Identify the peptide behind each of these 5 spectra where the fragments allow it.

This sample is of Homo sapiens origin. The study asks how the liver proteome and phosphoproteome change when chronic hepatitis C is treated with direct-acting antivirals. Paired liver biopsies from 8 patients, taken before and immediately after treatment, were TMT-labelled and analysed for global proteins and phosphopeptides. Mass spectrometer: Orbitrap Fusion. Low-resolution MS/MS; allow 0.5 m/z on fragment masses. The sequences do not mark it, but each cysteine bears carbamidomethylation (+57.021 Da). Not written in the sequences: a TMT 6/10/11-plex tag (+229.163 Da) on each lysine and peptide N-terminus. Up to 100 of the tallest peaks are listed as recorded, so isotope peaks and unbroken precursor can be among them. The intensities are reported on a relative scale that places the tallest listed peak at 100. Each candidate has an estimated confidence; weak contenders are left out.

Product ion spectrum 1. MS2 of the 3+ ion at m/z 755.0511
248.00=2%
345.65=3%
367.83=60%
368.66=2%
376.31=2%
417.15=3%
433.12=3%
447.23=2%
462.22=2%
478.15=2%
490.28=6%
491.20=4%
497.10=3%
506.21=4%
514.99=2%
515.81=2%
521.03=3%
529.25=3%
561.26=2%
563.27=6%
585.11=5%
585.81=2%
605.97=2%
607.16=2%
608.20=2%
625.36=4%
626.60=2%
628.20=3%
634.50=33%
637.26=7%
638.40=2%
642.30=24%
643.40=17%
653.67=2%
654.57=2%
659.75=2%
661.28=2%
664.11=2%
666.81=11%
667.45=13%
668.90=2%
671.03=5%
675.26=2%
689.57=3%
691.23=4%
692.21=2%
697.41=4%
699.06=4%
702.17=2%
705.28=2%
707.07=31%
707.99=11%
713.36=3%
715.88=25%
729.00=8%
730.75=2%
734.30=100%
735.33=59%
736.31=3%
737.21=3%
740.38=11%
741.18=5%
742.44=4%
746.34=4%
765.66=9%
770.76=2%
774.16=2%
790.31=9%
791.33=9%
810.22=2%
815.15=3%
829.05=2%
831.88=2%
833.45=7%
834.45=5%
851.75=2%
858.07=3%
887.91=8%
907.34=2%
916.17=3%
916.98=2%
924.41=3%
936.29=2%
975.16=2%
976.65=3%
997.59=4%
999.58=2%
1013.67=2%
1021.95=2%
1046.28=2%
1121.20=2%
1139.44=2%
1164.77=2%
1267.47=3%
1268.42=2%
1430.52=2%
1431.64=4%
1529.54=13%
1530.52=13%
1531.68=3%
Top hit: TES[Phospho]LPSSQQYVPFGGK - moderate, 70%; TESLPS[Phospho]SQQYVPFGGK - very weak, 15%; T[Phospho]ESLPSSQQYVPFGGK - very weak, 10%
What each peak is for the first candidate: 367.83: y5++, 376.31: y1+, 433.12: y2+, 490.28: y3+, 529.25: b3-H3PO4+, 634.50: b9++, 637.26: y4+, 638.40: y4+ isotope, 642.30: b4-H3PO4+, 666.81: b10-H3PO4++, 707.07: b10-H2O++, 715.88: b10++, 734.30: y5+, 735.33: y5+ isotope, 740.38: b4+, 741.18: b4+ isotope, 765.66: b11++, 833.45: y6+, 887.91: b13++, 924.41: b6+, 1139.44: b8+, 1267.47: b9+, 1268.42: b9+ isotope, 1430.52: b10+, 1431.64: b11-H3PO4+, 1529.54: b11+, 1530.52: b11+ isotope

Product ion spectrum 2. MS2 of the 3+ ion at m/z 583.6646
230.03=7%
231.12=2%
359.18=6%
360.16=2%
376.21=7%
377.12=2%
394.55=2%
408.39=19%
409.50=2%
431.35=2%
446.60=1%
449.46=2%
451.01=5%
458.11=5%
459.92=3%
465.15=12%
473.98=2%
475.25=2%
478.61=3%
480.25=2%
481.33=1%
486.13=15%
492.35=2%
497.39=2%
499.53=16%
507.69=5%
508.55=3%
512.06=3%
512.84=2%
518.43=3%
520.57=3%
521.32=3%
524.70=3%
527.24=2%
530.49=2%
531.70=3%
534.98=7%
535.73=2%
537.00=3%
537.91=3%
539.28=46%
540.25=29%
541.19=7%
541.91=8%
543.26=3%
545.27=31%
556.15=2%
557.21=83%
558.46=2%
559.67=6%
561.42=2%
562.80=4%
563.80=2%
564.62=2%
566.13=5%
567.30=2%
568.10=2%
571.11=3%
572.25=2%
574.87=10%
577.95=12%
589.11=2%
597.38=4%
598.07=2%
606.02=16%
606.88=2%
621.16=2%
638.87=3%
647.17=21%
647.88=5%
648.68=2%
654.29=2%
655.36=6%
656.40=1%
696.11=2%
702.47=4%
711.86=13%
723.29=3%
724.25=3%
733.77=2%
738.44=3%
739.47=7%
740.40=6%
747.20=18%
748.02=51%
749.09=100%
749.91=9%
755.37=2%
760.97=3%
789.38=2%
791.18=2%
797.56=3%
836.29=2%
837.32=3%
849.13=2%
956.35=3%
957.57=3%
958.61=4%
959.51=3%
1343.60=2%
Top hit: EVKLS[Phospho]DYK - very strong, 99%
Residues whose order the peaks leave open: E1-V2
What each peak is: 376.21: y1+, 377.12: y1+ isotope, 408.39: b3++, 458.11: b2+, 465.15: b4++, 499.53: b5-H3PO4++, 539.28: y2+, 557.21: b6-H3PO4++, 577.95: prec-H2O+++, 606.02: b6++, 647.17: y7-H3PO4++, 654.29: y3+, 723.29: y4-H3PO4+, 797.56: b3-H2O+

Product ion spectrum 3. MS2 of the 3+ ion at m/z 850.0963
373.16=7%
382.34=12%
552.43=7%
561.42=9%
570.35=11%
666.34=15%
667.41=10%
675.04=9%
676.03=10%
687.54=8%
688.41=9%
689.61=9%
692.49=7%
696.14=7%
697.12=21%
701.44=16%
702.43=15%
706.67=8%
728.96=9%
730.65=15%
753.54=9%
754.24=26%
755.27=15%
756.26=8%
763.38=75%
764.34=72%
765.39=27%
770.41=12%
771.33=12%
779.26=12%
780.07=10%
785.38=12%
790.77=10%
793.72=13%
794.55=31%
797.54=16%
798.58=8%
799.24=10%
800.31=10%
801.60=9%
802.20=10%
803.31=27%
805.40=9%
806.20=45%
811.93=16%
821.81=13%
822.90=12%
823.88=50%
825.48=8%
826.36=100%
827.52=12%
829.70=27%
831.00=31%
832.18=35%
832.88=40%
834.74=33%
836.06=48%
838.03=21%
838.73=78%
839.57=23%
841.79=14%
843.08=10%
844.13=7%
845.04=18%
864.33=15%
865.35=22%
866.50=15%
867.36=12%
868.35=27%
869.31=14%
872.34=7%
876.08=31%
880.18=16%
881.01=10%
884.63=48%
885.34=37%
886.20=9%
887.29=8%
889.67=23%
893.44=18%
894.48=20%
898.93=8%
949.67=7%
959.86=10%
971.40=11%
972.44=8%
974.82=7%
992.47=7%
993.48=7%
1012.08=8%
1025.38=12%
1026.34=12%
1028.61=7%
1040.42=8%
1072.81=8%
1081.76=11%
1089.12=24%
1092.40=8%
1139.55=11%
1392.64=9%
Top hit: RFSVSPSSPSS[Phospho]QQTPPPVTPR - very weak, 30%; RFSVSPSS[Phospho]PSSQQTPPPVTPR - very weak, 25%; RFSVSPSSPS[Phospho]SQQTPPPVTPR - very weak, 20%; RFSVSPSSPSSQQT[Phospho]PPPVTPR - very weak, 15%
What each peak is for the first candidate: 373.16: y3+, 382.34: y7++, 666.34: y6+, 687.54: y13-H3PO4++, 701.44: b4-H2O+, 763.38: y7+, 823.88: y15++, 843.08: b13++, 864.33: y8+, 884.63: b14-H2O++, 893.44: b14++ or b15-H3PO4++, 992.47: y9+

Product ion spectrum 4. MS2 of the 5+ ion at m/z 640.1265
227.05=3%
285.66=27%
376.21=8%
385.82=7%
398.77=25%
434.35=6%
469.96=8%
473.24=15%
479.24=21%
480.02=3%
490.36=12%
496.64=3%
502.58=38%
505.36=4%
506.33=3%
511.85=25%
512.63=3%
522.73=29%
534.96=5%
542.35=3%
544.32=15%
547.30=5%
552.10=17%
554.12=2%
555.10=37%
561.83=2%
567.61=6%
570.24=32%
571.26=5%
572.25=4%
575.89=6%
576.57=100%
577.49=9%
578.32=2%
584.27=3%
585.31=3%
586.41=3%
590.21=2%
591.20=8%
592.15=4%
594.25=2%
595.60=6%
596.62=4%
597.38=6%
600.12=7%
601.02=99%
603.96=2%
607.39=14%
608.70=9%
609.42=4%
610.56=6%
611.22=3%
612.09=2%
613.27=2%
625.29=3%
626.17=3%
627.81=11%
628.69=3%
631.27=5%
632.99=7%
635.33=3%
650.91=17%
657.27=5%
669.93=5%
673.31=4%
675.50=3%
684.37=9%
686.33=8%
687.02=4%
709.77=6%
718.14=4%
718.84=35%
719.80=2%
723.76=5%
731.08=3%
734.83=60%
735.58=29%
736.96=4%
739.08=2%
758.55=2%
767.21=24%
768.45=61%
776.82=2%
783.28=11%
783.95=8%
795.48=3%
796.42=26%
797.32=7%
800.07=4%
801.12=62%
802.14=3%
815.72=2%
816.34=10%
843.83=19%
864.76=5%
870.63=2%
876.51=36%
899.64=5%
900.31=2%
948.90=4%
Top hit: AAS[Phospho]SDQLRDNS[Phospho]PPPAFKPEPPK - weak, 50%; AASS[Phospho]DQLRDNS[Phospho]PPPAFKPEPPK - weak, 45%
What each peak is for the first candidate: 285.66: y3++, 376.21: y1+, 398.77: y5++, 473.24: y2+, 555.10: y11+++, 570.24: y3+, 571.26: y3+ isotope, 626.17: b4+, 650.91: y7++, 684.37: b10++, 718.84: b11-H3PO4++, 734.83: y9++, 767.21: b12-H3PO4++, 796.42: y5+, 797.32: y5+ isotope, 801.12: b17+++ or b18-H3PO4+++, 816.34: b12++ or b13-H3PO4++, 876.51: b19+++

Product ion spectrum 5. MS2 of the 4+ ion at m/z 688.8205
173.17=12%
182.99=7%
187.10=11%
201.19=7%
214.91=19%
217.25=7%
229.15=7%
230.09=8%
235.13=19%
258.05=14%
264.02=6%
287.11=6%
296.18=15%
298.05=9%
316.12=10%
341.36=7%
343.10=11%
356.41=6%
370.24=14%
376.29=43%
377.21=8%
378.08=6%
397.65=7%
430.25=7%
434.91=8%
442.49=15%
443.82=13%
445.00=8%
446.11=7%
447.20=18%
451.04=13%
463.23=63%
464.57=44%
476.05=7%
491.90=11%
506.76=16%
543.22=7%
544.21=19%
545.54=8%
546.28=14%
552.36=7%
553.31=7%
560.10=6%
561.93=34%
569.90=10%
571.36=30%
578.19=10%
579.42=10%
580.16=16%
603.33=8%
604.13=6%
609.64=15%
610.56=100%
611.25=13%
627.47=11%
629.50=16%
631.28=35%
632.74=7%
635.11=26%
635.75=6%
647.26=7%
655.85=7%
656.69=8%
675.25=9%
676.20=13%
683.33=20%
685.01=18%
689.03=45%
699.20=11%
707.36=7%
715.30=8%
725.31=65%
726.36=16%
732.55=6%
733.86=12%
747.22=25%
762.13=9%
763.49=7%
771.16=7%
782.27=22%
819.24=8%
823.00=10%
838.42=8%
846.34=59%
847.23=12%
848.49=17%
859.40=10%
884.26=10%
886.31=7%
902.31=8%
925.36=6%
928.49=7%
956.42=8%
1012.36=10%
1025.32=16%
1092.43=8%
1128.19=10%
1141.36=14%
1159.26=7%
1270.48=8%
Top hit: GQESS[Phospho]SDQEQVDVESIDFSK - weak, 55%; GQESSS[Phospho]DQEQVDVESIDFSK - weak, 40%
What each peak is for the first candidate: 287.11: b1+, 376.29: y1+, 377.21: y1+ isotope, 463.23: y2+, 544.21: b3+, 631.28: b4+, 707.36: y4-H2O+, 725.31: y4+, 726.36: y4+ isotope, 733.86: b11-H2O++, 838.42: y5+, 902.31: b7-H3PO4+